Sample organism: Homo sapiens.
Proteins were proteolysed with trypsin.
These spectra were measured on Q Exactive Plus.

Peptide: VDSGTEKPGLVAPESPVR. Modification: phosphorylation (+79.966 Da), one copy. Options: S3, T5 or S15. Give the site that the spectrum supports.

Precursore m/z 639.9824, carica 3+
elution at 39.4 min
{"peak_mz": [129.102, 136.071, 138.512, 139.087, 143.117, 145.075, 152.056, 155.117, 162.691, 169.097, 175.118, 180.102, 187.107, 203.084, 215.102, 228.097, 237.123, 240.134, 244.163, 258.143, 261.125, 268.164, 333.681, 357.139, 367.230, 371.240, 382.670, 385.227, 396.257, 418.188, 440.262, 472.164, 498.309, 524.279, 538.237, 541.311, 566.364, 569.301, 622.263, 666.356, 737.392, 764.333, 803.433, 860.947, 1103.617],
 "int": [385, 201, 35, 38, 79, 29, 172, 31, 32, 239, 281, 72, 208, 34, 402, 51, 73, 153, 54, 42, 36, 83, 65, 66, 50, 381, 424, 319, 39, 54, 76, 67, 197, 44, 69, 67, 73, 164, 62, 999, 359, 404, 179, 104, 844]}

Judged by y6^2 at 382.670, y4 at 538.237 and y6 at 764.333, the fit is to S15 and not to T5. Ion evidence (y6^2 at 382.670, y4 at 538.237 and y6 at 764.333) fits S15, not S3. The modification sits at S15, so the peptide is VDSGTEKPGLVAPES[Phospho]PVR.

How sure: confident, 99%
Interpreted peaks: y1 +R 175.118; y3 +PV 371.240; y4 +S[Phospho] 538.237; y6 +PE 764.333; y6^2 382.670; y7^2 +A 418.188; b2 +VD 215.102; y4-H3PO4 440.262; y5-H3PO4 569.301; y6-H3PO4 666.356; y6-H3PO4^2 333.681; y7-H3PO4 737.392; y11-H3PO4 1103.617; y16-H3PO4^2 803.433; y17-H3PO4^2 860.947; a2 187.107; int AP 169.097; int EK-H2O 240.134; int EK 258.143; int PGL 268.164; int PGLV 367.230; int KPGL 396.257